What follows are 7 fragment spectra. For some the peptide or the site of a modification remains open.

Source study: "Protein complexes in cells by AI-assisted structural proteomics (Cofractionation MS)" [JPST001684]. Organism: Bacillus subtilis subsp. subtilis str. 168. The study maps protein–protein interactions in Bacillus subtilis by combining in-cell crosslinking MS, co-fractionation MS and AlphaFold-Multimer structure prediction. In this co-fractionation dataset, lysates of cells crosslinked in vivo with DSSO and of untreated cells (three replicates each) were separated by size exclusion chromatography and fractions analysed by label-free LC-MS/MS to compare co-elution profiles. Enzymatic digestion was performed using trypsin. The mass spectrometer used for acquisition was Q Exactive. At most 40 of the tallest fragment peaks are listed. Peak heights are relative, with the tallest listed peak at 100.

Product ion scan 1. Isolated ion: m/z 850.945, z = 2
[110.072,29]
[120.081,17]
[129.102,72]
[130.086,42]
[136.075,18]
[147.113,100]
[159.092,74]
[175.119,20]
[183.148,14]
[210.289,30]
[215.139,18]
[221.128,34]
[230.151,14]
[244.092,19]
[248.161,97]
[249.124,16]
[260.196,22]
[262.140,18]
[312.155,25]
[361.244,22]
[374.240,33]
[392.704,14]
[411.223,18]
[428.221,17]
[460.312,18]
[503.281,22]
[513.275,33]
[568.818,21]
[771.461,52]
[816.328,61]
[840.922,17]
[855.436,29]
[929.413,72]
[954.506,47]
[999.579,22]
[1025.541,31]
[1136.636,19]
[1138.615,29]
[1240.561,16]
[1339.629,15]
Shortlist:
1. TFWEHDIPVDVITK with an M+1 precursor (almost certain)
Matched intensity: 68%
Annotated peaks: y1 = 147.113 | y2 = 248.161 | imm W = 159.092 | b7 = 929.413 | y1-H2O = 129.102 | b6 = 816.328 | y7 = 771.461 | y1-NH3 = 130.086 | a2 = 221.128 | imm H = 110.072 | PVD internal = 312.155 | y9 = 999.579 | y3 = 361.244 | y10 2+ = 568.818 | y10 = 1136.636 | y4 = 460.312 | PVDV internal = 411.223 | IT internal = 215.139 | imm F = 120.081 | b10 = 1240.561 | b2 = 249.124 | b11 = 1339.629 | y2-H2O = 230.151

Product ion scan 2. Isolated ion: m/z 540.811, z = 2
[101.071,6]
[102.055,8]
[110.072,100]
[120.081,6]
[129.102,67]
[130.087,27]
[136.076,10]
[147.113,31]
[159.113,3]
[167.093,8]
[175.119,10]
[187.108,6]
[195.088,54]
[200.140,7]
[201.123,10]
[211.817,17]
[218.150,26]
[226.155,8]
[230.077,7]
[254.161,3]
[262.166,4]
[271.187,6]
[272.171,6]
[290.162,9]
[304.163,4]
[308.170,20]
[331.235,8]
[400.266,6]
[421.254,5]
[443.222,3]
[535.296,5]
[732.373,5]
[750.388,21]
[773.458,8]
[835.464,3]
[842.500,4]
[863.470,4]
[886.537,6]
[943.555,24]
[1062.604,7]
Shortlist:
1. HGILNSQLAK (more likely than not)
Annotated peaks: imm H = 110.072 | y1-H2O = 129.102 | b2 = 195.088 | y1 = 147.113 | y1-NH3 = 130.087 | y2 = 218.150 | y9 = 943.555 | b7 = 750.388 | b3 = 308.170 | y2-NH3 = 201.123 | b3-H2O = 290.162 | a2 = 167.093 | y7 = 773.458 | y3 = 331.235 | y2-H2O = 200.140 | imm Q = 101.071 | y8 = 886.537 | b5 = 535.296 | b4 = 421.254 | b7-H2O = 732.373 | b8 = 863.470 | LNSQ internal = 443.222

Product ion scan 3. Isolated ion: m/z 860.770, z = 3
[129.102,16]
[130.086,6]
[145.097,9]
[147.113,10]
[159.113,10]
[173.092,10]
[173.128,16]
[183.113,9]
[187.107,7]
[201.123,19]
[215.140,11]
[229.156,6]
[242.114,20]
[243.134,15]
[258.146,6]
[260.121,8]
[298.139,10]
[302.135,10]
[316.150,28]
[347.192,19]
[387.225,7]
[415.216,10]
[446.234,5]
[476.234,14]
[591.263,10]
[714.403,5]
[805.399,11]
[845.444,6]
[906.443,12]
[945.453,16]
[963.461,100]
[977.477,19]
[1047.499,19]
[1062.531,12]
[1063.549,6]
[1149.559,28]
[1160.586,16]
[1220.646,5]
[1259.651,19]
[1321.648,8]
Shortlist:
1. ISDVMTKEE[Methyl]LVTASVGTTLDEAEK (about even)
2. ISDVMTKE[Methyl]ELVTASVGTTLDEAEK (about even)
The doubt is over which residue is modified.
Annotated peaks, assuming the first: y9 = 963.461 | b3 = 316.150 | y11 = 1149.559 | b9 = 1047.499 | b11 = 1259.651 | y3 = 347.192 | b2 = 201.123 | b10 = 1160.586 | a2 = 173.128 | y1-H2O = 129.102 | y9-H2O = 945.453 | y4 = 476.234 | y8 = 906.443 | y10 = 1062.531 | y7 = 805.399 | TL internal = 215.140 | y1 = 147.113 | SDV internal = 302.135 | y5 = 591.263 | SV-CO internal = 159.113 | b4 = 415.216 | TA internal = 173.092 | b3-H2O = 298.139 | TA-CO internal = 145.097 | b2-H2O = 183.113 | y13 = 1321.648 | a4 = 387.225 | SV internal = 187.107 | y2-H2O = 258.146 | y1-NH3 = 130.086

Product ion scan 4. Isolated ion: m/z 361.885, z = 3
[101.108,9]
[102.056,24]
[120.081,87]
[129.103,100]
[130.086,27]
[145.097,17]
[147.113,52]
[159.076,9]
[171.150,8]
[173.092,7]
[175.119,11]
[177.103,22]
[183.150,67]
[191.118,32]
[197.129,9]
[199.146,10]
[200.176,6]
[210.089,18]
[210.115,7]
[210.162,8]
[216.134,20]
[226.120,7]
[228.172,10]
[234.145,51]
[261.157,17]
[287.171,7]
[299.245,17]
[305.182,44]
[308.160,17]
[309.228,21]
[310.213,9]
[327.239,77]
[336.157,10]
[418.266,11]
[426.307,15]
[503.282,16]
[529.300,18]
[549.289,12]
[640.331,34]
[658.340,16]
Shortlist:
1. KVVVEE[Dehydrated]IASK (more likely than not)
2. KVVVE[Dehydrated]EIASK (less likely)
The doubt is over which residue is modified.
Annotated peaks, assuming the first: y1-H2O = 129.103 | b3 = 327.239 | y1 = 147.113 | y2 = 234.145 | y3 = 305.182 | y6-H2O = 640.331 | y1-NH3 = 130.086 | imm E = 102.056 | b3-H2O = 309.228 | y2-H2O = 216.134 | y5 = 529.300 | a3 = 299.245 | y6 = 658.340 | b4 = 426.307 | y4 = 418.266 | b2 = 228.172 | VV internal = 199.146 | b3-NH3 = 310.213 | a1 = 101.108 | AS internal = 159.076 | VV-CO internal = 171.150 | b2-H2O = 210.162 | y3-H2O = 287.171 | a2 = 200.176

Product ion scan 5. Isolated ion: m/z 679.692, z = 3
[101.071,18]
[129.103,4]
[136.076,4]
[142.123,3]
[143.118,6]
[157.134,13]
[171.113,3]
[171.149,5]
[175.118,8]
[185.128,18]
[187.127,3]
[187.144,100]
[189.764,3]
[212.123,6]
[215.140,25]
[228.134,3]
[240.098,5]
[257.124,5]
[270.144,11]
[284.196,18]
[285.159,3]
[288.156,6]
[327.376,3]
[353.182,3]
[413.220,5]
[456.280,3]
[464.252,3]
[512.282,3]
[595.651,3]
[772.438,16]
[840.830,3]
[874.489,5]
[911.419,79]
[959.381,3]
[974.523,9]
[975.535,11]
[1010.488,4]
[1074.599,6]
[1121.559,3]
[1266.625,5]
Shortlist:
1. TLSSIIGVQQVPE[Methyl]EETHR (less likely)
2. TLSSIIGVQQVPEE[Methyl]ETHR (less likely)
3. TLSSIIGVQQVPEEE[Methyl]THR (less likely)
The doubt is over which residue is modified.
Annotated peaks, assuming the first: a2 = 187.144 | y7 = 911.419 | b2 = 215.140 | IIG internal = 284.196 | imm Q = 101.071 | LSS-H2O internal = 270.144 | y1 = 175.118 | LSS internal = 288.156 | IG-CO internal = 143.118 | y3 = 413.220 | y10 = 1266.625 | QQ internal = 257.124 | y8 = 1010.488 | VQ internal = 228.134 | IG internal = 171.113

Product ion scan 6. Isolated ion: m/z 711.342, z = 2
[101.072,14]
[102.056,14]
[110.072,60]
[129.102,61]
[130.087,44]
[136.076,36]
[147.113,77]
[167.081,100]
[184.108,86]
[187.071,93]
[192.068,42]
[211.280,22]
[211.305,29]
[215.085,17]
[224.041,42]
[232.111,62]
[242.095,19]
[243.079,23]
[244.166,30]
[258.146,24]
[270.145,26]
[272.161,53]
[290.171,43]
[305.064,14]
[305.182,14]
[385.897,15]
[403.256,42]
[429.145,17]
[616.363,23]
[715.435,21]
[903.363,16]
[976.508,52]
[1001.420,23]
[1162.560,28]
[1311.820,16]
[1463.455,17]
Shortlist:
1. QMGESC[+71.0371]VNVIE[+14.0157]K (about even)
Annotated peaks: GE internal = 187.071 | y1 = 147.113 | a2 = 232.111 | y1-H2O = 129.102 | y2-H2O = 272.161 | y8 = 976.508 | y1-NH3 = 130.087 | y2 = 290.171 | y3 = 403.256 | y10 = 1162.560 | y5 = 616.363 | b9-H2O = 1001.420 | b2-NH3 = 243.079 | y6 = 715.435 | b2-H2O = 242.095 | b4-NH3 = 429.145 | a1 = 101.072 | imm E = 102.056

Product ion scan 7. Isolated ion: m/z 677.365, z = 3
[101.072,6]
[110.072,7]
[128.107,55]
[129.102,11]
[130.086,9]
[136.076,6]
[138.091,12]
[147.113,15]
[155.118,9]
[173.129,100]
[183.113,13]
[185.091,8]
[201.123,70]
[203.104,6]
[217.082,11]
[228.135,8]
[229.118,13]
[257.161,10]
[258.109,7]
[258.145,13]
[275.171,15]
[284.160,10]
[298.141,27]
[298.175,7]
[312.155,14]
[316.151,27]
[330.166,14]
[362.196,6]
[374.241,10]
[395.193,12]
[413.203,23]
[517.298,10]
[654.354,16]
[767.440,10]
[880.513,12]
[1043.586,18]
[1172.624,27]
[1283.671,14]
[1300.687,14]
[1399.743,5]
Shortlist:
1. VTDLTTVQEYLLHE[Methyl]VQK (highly likely)
Matched intensity: 82%
Annotated peaks: a2 = 173.129 | b2 = 201.123 | b3-H2O = 298.141 | b3 = 316.151 | y9 = 1172.624 | y8 = 1043.586 | y5 = 654.354 | y1 = 147.113 | y2 = 275.171 | TDL internal = 330.166 | y10-NH3 = 1283.671 | y10 = 1300.687 | TDL-H2O internal = 312.155 | y2-NH3 = 258.145 | DL internal = 229.118 | b2-H2O = 183.113 | y2 2+ = 138.091 | y7 = 880.513 | y1-H2O = 129.102 | TD internal = 217.082 | y3 = 374.241 | y2-H2O = 257.161 | y6 = 767.440 | y4 = 517.298 | y1-NH3 = 130.086 | VQ internal = 228.135 | TT-H2O internal = 185.091 | imm H = 110.072 | QE internal = 258.109 | imm Y = 136.076 | imm Q = 101.072 | TT internal = 203.104 | y11 = 1399.743